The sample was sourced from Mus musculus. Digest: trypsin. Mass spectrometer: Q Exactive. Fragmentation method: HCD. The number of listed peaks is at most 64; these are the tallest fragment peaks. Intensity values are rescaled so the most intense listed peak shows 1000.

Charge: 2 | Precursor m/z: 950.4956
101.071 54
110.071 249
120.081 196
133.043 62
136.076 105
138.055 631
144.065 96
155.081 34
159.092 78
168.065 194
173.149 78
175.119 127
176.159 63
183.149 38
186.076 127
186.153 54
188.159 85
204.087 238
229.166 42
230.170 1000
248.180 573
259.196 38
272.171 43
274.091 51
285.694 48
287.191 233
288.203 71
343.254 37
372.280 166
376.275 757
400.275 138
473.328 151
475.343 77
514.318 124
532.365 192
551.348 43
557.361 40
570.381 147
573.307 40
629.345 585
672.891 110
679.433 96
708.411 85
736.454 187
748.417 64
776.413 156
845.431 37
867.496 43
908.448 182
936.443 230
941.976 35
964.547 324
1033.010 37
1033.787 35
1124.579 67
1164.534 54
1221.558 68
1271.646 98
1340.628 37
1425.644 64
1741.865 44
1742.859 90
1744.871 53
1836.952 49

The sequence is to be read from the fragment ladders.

Neutral precursor mass: 1898.977 Da, from m/z 950.4956 at charge 2+.

y series, reading in from the C-terminus, initial value water plus a proton (19.018):
y1 376.275: +357.257 = K(+229.16)
y2 475.343: +99.068 = V
y3 532.365: +57.022 = G
y4 679.433: +147.068 = F
y5 736.454: +57.021 = G
y6 867.496: +131.042 = M
y7 964.547: +97.051 = P
y8 1124.579: +160.032 = C(+57.02)
y9 1271.646: +147.067 = F
MH+ exceeds the last y ion by 628.34, corresponding to residues left unassigned

Start at 1.007 (a proton) and follow the b series from the N-terminus:
b1 287.191: +286.184 = G with the terminal +229.16
b2 400.275: +113.084 = L/I
b3 514.318: +114.043 = N
b4 629.345: +115.027 = D
b5 776.413: +147.068 = F
b6 936.443: +160.030 = C(+57.02)
b8 1164.534: +228.091 = possibly M + P, or N + N
b9 1221.558: +57.024 = G
b11 1425.644: +204.086 = possibly F + G
Delta (MH+ - H2O - last b): 456.33 = possibly K(+229.16) + V

[+229.1629]-GINDFC[+57.0215]PMGFGVK[+229.1629] matches; calculated mass 1898.979 Da. Caveat: nothing in these steps tells L from I.

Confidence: 99%
Assignments:
  376.275 y(1)+
  475.343 y(2)+
  532.365 y(3)+
  679.433 y(4)+
  736.454 y(5)+
  867.496 y(6)+
  964.547 y(7)+
  1124.579 y(8)+
  1271.646 y(9)+
  287.191 b(1)+
  400.275 b(2)+
  514.318 b(3)+
  629.345 b(4)+
  776.413 b(5)+
  936.443 b(6)+
  1164.534 b(8)+
  1221.558 b(9)+
  1425.644 b(11)+
  259.196 a(1)+
  372.280 a(2)+
  748.417 a(5)+
  908.448 a(6)+
  941.976 p-NH3++
  120.081 immonium F
  133.043 immonium C(cam)
  230.170 cleaved tag